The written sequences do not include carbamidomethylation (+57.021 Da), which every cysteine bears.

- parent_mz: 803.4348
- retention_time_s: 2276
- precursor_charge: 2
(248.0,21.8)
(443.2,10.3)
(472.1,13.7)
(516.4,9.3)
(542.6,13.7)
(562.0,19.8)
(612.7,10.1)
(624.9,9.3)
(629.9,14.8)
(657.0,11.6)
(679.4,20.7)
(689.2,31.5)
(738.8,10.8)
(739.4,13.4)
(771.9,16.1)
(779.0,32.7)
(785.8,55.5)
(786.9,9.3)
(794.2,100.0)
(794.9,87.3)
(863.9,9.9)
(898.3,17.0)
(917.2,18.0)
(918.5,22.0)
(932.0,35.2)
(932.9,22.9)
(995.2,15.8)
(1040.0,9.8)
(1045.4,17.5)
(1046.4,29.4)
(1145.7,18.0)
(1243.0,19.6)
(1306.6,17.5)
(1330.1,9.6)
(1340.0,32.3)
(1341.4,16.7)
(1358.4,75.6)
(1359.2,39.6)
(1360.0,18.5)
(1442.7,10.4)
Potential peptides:
  EFANVLKN(deam)LNVDTK (probable)
Modified residues: deamidation on N8 | Formula: C71H116N18O24 | Explained intensity: 36% | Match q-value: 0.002 | Source protein: Large ribosomal subunit protein uL4 (rplD, A0A2T5IP90) | Location: 138-151 | Organism: Trichococcus patagoniensis | Observed mass: 1604.855 Da
Fragment matches: 248.0 (y2), 689.2 (y6), 1045.4 (y9), 629.9 (y11^2), 738.8 (y13^2), 917.2 (b8), 1358.4 (b12), 1341.4 (b12-NH3), 794.2 (precursor-H2O^2), 1359.2 (b12 M+1)

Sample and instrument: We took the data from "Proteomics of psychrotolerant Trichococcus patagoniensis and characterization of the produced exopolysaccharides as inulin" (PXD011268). Sample species: Trichococcus patagoniensis. The proteins had been digested by trypsin. MS/MS on LTQ Orbitrap, fragmentation by CID. Fragment m/z values are accurate only to about 0.5.